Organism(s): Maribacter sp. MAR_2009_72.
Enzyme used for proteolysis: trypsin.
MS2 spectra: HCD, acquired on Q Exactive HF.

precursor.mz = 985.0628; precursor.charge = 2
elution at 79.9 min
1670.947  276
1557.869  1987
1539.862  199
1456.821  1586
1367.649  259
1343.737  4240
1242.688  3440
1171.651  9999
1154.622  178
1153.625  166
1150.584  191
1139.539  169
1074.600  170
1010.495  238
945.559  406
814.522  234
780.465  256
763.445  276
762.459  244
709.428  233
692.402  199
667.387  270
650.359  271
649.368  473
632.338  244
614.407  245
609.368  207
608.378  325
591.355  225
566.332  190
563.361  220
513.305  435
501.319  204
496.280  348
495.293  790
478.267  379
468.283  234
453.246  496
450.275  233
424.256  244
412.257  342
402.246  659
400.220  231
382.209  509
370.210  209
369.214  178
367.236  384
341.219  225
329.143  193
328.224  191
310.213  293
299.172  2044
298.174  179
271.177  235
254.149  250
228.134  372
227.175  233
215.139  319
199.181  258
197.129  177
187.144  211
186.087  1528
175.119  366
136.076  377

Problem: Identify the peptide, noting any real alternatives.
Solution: ANLLTLTAPEMTVLVGGLR
Chance of being right: 99%

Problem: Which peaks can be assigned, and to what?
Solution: 175.119 -> y1+, 402.246 -> y4+, 501.319 -> y5+, 814.522 -> y8+, 945.559 -> y9+, 1074.600 -> y10+, 1171.651 -> y11+, 1242.688 -> y12+, 1343.737 -> y13+, 1456.821 -> y14+, 1557.869 -> y15+, 1670.947 -> y16+, 186.087 -> b2+, 299.172 -> b3+, 412.257 -> b4+, 513.305 -> b5+, 1154.622 -> y11-NH3+, 1539.862 -> y15-H2O+, 495.293 -> b5-H2O+, 496.280 -> b5-NH3+, 608.378 -> b6-H2O+, 709.428 -> b7-H2O+, 780.465 -> b8-H2O+, 271.177 -> a3+, 187.144 -> internal LT-CO, 197.129 -> internal LT-H2O, 199.181 -> internal LL-CO, 215.139 -> internal LT, 227.175 -> internal LL, 228.134 -> internal NL, 310.213 -> internal LLT-H2O, 328.224 -> internal LLT, 341.219 -> internal NLL